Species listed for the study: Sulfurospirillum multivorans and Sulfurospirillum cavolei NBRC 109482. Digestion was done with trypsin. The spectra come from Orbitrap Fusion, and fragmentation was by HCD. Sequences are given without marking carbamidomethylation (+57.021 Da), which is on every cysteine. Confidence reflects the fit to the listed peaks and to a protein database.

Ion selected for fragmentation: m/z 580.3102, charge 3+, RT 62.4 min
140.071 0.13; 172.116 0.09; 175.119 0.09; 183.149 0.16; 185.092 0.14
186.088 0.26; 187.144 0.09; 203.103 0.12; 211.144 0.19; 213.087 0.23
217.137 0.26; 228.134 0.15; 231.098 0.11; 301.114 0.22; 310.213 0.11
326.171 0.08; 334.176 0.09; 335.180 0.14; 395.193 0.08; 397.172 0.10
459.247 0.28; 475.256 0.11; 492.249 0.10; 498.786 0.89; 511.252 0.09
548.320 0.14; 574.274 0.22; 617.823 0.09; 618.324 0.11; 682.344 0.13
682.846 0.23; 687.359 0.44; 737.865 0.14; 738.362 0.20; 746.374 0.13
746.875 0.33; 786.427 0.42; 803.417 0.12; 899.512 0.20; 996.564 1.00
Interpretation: ETLNADVPLVIDHFR [almost certain, 99%]
Modified residues: none; Chemical formula: C78H123N21O24; Monoisotopic mass: 1737.9050 Da; From protein: Acetaldehyde dehydrogenase (acoD, A0AA86ANZ3); Protein positions: 105-119
Explained peaks: {"y1": 175.12, "internal PL-CO": 183.15, "internal NA": 186.09, "a2": 203.10, "internal PL": 211.14, "b2-H2O": 213.09, "internal LN": 228.13, "b2": 231.10, "internal NAD": 301.11, "internal VPL": 310.21, "b3-H2O": 326.17, "y5-H2O++": 335.18, "y3": 459.25, "y8++": 498.79, "b5-H2O": 511.25, "y9++": 548.32, "y4": 574.27, "y5": 687.36, "y6": 786.43, "y7": 899.51, "y8": 996.56}